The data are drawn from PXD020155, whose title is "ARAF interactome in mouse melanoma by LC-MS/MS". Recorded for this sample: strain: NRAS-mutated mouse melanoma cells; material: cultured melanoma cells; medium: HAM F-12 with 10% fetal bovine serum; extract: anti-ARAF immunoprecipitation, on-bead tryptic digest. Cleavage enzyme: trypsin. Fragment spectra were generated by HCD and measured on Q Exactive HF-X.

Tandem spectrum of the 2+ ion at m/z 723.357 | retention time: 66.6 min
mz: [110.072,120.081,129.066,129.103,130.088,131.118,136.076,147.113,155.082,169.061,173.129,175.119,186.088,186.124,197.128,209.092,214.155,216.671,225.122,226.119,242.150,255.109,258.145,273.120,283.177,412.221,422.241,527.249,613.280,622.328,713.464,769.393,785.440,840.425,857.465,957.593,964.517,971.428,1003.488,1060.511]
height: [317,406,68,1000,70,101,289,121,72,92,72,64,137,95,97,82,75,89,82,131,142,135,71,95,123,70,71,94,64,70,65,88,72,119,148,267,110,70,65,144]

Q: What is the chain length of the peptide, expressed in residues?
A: 13 amino acid residues.

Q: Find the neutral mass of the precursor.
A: 1444.699 Da, calculated as (m/z − 1.00728) × 2.

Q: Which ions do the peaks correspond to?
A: 120.081 -> imm. F; 129.103 -> y(1)-H2O; 130.088 -> y(1)-NH3; 136.076 -> imm. Y; 147.113 -> y(1); 169.061 -> b(2)-NH3; 186.088 -> b(2); 255.109 -> b(3)-H2O; 258.145 -> y(2)-NH3; 273.120 -> b(3); 422.241 -> y(3); 769.393 -> y(6); 840.425 -> y(7); 1003.488 -> y(8); 1060.511 -> y(9)

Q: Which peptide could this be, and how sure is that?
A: GQSLGYAFAEFQK
Posterior probability: 99%
Other possibilities: none